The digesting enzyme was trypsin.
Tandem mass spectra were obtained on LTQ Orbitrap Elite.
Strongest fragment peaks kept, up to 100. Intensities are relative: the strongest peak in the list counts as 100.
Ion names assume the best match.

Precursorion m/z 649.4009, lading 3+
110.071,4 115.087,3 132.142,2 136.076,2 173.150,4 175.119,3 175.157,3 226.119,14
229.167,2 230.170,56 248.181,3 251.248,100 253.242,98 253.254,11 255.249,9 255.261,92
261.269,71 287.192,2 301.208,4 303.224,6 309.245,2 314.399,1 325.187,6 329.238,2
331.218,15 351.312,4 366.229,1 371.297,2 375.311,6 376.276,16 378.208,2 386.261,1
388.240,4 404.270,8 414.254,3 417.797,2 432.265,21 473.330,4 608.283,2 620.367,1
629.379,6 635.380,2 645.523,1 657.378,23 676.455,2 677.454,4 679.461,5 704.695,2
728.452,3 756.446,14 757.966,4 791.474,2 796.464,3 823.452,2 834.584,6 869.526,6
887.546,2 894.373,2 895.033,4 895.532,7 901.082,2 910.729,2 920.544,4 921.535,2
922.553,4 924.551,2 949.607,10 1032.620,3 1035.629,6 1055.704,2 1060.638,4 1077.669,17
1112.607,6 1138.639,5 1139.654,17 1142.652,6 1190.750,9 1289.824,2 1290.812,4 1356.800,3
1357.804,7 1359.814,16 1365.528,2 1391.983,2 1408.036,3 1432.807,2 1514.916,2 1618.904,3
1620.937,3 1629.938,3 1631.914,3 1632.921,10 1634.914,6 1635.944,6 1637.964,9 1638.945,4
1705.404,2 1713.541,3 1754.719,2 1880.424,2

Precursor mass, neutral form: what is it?
1945.181 Da = 3 × (m/z − 1.00728).

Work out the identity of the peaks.
y1+ +K(+229.16)	376.276
y3+ +TK(+229.16)	834.584
y3++	417.797
y4+ +D	949.607
y5+ +Q	1077.669
y6+ +I	1190.750
y7+ +V	1289.824
y9+ +PQ	1514.916
y9++	757.966
b1+ +(+229.16)-T	331.218
b2+ +T	432.265
b4+ +PQ	657.378
b5+ +V	756.446
b6+ +I	869.526
b8+ +QD	1112.607
y5-NH3+	1060.638
b2-H2O+	414.254
a1+	303.224
a2+	404.270
a4+	629.379
a5+	728.452
cleaved tag	230.170

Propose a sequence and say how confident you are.
(+229.16)-TTPQVIQDTK(+229.16)K(+229.16), probability 0.99

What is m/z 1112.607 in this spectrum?
The identity of the m/z 1112.607 peak is b8+: the first 8 residues (TTPQVIQD), charge 1+.

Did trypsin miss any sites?
Missed cleavages: 1; C-terminal to K10.

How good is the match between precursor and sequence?
Expected m/z 649.4012; deviation -0.4 ppm.